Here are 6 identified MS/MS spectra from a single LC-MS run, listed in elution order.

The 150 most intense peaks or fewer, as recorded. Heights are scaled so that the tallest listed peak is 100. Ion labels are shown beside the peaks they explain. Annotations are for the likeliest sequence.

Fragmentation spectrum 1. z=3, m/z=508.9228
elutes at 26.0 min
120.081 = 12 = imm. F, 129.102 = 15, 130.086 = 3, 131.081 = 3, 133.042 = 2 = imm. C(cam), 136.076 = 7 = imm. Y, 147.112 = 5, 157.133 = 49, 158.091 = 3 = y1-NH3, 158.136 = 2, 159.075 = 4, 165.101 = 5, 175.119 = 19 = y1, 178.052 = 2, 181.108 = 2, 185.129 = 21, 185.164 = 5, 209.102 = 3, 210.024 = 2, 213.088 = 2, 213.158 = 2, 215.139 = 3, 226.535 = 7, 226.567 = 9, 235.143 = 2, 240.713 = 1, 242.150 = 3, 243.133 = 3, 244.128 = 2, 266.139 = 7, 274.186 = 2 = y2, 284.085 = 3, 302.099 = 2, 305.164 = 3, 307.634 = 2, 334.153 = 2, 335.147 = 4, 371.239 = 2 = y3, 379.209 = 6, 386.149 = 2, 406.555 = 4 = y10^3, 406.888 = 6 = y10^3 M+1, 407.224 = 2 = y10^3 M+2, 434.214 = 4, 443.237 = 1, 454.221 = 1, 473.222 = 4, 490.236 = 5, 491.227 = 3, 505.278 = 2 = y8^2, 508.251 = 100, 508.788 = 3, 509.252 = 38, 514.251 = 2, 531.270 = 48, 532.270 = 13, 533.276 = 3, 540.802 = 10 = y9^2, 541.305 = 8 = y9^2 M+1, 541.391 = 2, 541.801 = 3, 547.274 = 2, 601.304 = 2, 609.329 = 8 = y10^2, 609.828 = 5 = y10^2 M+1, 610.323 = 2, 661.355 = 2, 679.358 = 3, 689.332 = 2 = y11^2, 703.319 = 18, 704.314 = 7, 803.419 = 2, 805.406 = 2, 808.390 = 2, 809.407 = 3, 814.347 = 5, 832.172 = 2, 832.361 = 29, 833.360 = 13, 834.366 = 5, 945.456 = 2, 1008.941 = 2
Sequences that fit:
#1 FC[Carbamidomethyl]HAGYVYRPVR - 99%
Error: +0.6 ppm
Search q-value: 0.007
From protein: Radical SAM family uncharacterized protein (Ferpe_1088, H9UCF0)
Organism: Fervidobacterium pennivorans
Observed mass: 1523.747 Da
Likely co-fragmented peptide: ALEGDPVC[Carbamidomethyl]R, 2+, precursor 508.75. Ions: 185.129 (b2), 335.147 (y2), 434.214 (y3), 531.270 (y4), 703.319 (y6), 832.361 (y7)

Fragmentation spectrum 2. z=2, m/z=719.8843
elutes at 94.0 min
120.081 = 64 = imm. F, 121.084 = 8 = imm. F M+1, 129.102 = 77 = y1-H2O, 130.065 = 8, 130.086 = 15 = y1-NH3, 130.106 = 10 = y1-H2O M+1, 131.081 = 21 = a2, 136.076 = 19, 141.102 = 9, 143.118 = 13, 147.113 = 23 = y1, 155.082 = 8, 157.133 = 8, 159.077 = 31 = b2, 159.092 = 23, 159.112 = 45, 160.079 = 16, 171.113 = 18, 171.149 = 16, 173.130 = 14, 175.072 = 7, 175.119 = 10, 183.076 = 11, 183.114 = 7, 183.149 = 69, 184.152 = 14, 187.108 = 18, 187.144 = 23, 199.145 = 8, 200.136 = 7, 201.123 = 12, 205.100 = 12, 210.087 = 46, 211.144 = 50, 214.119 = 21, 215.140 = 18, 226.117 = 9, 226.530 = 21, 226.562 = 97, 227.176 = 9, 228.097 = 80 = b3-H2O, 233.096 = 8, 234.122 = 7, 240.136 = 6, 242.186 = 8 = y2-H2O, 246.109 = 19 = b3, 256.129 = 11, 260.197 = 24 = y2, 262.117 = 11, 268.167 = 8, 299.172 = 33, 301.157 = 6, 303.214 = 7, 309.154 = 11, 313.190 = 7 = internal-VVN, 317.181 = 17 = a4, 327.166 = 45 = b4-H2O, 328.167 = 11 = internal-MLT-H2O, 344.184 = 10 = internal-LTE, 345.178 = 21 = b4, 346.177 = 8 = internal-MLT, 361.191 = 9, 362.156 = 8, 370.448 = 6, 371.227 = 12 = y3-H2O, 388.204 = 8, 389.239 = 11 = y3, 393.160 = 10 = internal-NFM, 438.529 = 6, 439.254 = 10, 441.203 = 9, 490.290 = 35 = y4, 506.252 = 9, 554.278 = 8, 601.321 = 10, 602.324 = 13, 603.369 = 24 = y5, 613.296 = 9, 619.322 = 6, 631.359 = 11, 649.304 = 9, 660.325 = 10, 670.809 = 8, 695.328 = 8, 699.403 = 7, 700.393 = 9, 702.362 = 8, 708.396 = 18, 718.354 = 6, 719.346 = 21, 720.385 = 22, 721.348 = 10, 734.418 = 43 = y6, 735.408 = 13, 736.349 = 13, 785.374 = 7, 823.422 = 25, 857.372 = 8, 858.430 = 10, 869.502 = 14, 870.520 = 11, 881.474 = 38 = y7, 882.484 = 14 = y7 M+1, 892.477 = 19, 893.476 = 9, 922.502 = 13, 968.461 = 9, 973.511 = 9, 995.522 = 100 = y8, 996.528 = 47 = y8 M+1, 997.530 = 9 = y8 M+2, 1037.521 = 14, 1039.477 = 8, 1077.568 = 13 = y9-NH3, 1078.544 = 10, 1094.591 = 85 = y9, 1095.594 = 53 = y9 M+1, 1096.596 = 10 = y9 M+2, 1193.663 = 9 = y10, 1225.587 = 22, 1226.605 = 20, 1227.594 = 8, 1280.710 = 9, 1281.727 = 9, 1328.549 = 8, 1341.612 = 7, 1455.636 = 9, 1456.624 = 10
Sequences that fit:
#1 ASSVVNFMLTELK - 99%
Error: +0.2 ppm
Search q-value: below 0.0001
From protein: Flagellar motor protein (Ferpe_0036, H9U9K5)
Organism: Fervidobacterium pennivorans
Observed mass: 1437.754 Da

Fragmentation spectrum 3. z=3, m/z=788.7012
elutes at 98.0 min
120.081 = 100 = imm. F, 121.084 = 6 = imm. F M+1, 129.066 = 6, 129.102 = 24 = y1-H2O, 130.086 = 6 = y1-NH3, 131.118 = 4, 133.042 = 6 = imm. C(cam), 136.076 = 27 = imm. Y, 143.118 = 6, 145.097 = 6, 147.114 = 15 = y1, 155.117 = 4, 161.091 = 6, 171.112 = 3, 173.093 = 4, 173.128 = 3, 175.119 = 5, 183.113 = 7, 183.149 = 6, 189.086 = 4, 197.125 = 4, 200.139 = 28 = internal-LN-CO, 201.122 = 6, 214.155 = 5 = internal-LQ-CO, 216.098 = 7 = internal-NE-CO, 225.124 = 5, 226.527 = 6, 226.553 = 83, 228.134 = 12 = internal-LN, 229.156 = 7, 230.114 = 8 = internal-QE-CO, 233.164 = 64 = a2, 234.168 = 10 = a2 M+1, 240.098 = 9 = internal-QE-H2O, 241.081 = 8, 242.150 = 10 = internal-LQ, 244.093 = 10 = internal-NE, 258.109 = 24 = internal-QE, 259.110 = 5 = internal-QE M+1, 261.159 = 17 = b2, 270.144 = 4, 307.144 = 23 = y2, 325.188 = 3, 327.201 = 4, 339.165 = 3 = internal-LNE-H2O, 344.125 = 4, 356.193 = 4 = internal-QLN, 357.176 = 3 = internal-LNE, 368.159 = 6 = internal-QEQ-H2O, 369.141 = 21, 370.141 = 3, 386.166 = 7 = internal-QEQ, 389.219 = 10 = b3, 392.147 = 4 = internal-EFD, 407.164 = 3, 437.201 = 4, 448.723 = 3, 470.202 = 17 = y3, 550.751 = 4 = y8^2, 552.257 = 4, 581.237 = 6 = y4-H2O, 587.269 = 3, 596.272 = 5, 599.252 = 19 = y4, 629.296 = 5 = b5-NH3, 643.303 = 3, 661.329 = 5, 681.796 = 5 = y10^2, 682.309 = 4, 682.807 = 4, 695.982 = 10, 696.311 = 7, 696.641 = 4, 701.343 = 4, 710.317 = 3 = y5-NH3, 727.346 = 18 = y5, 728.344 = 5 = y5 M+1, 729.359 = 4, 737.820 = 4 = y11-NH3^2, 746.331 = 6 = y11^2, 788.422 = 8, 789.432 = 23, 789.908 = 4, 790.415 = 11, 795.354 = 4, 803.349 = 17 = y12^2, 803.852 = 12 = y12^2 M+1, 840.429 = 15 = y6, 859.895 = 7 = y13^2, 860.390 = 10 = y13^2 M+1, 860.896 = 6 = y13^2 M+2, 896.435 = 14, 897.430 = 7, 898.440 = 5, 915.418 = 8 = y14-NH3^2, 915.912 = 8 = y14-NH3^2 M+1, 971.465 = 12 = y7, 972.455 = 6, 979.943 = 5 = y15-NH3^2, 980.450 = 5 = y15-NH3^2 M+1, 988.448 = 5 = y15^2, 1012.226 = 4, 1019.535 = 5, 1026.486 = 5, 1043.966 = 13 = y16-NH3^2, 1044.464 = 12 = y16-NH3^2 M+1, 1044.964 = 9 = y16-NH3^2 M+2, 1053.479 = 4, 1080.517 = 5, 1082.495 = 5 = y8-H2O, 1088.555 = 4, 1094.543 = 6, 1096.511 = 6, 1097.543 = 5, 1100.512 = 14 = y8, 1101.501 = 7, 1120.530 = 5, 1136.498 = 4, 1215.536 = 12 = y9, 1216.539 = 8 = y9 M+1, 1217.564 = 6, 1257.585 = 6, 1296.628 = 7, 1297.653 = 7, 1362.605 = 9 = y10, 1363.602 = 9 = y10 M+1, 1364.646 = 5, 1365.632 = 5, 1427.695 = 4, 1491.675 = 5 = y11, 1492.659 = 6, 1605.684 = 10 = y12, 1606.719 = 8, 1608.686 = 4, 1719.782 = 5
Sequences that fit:
#1 FLQEQLNEFDEMLKEYC[Carbamidomethyl]K - 99%
Error: +0.2 ppm
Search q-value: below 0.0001
From protein: Transposase (Ferpe_1556, H9UDN0)
Organism: Fervidobacterium pennivorans
Observed mass: 2363.082 Da

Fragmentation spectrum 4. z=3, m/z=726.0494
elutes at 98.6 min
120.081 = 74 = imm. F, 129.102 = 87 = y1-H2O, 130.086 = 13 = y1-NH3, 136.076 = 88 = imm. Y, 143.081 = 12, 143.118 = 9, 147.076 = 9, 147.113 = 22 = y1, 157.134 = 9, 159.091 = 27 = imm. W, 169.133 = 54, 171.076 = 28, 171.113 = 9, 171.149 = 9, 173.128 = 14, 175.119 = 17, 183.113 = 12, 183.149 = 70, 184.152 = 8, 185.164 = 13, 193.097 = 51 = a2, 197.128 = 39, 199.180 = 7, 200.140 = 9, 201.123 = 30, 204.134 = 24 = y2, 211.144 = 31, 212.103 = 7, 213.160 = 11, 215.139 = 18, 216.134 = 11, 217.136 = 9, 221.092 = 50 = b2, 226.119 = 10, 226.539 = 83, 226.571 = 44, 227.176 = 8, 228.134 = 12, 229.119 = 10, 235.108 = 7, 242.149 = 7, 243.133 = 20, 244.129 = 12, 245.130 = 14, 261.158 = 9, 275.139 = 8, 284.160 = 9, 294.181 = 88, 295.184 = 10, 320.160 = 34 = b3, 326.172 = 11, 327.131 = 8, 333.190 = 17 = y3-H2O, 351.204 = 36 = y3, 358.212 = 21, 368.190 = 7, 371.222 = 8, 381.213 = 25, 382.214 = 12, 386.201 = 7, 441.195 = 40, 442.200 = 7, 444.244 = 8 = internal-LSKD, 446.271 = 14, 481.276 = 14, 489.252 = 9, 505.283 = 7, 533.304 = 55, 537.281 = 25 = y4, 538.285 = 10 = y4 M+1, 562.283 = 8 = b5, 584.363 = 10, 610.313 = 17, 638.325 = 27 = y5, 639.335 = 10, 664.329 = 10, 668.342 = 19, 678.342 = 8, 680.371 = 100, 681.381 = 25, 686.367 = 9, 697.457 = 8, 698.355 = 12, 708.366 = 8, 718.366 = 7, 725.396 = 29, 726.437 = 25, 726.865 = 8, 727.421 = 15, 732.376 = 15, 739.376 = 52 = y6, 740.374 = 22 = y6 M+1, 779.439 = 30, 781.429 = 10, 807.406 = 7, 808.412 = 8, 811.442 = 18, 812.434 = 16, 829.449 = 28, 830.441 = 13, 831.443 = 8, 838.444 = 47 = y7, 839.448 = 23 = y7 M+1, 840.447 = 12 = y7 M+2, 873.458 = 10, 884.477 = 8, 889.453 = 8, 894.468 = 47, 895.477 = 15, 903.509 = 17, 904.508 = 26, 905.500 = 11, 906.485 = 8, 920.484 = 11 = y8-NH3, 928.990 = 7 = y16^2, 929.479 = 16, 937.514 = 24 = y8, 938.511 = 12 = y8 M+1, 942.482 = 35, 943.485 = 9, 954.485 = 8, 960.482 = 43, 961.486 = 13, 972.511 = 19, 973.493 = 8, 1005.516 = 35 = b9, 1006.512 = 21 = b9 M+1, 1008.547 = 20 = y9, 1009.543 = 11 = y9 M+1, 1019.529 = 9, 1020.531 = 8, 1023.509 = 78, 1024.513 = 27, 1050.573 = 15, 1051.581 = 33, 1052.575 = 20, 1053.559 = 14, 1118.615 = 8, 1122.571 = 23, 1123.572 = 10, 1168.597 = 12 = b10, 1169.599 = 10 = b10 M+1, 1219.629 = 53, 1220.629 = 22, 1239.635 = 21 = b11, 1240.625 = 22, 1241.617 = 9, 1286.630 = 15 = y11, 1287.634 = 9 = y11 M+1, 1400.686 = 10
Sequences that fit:
#1 GYVIELSKDYAVVTTWFGK - 99%
Error: +0.5 ppm
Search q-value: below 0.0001
From protein: PDZ domain-containing protein (Ferpe_0387, H9UAI4)
Organism: Fervidobacterium pennivorans
Observed mass: 2175.126 Da

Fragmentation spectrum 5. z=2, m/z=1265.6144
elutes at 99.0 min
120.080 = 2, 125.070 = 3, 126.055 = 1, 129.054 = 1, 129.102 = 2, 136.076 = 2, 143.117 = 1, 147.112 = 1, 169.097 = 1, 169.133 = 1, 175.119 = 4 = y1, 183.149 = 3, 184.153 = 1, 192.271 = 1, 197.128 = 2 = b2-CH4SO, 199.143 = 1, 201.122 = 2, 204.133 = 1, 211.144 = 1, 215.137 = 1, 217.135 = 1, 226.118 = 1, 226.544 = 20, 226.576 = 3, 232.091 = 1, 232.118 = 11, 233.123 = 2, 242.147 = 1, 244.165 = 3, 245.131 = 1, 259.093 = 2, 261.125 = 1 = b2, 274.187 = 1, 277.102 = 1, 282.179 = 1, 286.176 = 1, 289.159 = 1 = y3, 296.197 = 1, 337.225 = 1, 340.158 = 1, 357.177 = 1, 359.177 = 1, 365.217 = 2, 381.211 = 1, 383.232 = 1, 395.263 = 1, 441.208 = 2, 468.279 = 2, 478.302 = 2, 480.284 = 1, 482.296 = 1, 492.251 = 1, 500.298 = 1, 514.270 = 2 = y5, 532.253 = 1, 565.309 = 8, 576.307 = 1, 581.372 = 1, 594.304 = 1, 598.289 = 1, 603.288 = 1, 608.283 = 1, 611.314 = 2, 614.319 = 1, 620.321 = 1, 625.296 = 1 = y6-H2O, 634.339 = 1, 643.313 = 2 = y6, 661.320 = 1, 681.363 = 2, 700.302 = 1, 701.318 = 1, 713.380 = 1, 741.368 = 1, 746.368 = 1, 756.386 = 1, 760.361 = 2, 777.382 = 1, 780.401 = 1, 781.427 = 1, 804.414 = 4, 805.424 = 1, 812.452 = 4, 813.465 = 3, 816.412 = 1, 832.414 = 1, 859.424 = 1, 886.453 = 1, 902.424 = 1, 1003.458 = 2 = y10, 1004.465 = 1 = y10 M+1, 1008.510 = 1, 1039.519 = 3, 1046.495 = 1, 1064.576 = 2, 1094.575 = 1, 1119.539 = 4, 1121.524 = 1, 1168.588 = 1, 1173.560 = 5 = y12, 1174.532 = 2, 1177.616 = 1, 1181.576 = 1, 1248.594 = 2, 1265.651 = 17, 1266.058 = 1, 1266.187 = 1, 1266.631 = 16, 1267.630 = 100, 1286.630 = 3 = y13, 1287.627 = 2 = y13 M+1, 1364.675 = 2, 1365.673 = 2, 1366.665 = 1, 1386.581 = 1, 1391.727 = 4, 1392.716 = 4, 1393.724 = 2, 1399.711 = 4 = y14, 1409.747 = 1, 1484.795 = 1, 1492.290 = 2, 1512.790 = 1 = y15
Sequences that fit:
#1 M[Oxidation]LNVGDWDAIIIGLTGSDEPQGGR - 90%
Error: -1.1 ppm
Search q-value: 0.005
From protein: ABC-type dipeptide transport system, periplasmic component (Ferpe_1837, H9UEE5)
Organism: Fervidobacterium pennivorans
Observed mass: 2529.214 Da

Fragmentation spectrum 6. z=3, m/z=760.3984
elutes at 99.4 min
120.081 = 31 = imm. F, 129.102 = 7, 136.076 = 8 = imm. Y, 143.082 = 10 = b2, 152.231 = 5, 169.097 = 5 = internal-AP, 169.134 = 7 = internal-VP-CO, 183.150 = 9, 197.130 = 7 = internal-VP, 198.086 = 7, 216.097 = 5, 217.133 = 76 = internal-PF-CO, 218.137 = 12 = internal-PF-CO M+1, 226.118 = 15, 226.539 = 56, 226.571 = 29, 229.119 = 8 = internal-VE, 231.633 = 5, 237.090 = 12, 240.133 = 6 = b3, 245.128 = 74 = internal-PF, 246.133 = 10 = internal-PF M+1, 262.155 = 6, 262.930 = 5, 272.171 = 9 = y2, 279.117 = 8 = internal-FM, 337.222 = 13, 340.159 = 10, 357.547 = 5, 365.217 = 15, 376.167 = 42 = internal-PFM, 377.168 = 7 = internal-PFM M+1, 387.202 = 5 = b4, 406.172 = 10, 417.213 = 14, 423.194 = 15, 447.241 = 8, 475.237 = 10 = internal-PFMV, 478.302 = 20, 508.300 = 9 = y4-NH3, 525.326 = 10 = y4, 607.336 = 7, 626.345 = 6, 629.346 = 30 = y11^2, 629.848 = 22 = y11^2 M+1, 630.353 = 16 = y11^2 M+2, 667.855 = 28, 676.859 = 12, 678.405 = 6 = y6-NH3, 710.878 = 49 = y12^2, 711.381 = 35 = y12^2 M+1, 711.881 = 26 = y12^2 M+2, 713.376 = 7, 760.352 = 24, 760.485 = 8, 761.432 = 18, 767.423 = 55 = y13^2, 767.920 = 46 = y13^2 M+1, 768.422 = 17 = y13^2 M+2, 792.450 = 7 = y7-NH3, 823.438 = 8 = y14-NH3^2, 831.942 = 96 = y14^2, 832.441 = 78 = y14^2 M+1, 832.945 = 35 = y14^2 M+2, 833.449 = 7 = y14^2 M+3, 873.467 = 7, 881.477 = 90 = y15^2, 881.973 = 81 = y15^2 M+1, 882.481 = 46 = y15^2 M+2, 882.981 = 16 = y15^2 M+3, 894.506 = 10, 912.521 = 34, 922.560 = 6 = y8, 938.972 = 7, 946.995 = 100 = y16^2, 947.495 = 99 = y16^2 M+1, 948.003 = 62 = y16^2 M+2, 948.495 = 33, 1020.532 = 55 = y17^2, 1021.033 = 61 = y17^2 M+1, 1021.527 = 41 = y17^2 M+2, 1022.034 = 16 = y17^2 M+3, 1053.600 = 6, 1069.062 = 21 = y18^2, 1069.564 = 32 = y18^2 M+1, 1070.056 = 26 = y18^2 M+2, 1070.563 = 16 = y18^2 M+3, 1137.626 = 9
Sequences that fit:
#1 AAPFMVELYGMFINAVPRPR - 99%
Error: -0.9 ppm
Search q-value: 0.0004
From protein: Carbohydrate ABC transporter substrate-binding protein, CUT1 family (Ferpe_0504, H9UAU9)
Organism: Fervidobacterium pennivorans
Observed mass: 2278.173 Da

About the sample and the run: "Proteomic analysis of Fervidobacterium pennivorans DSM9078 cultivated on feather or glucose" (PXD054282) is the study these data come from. Species: Fervidobacterium pennivorans DSM 9078. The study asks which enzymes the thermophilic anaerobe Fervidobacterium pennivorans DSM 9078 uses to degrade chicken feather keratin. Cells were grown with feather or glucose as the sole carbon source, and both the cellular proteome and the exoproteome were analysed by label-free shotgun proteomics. Sample details: strain: DSM 9078; genome: CP003260. For digestion, trypsin was used. Spectra from Orbitrap Exploris 480.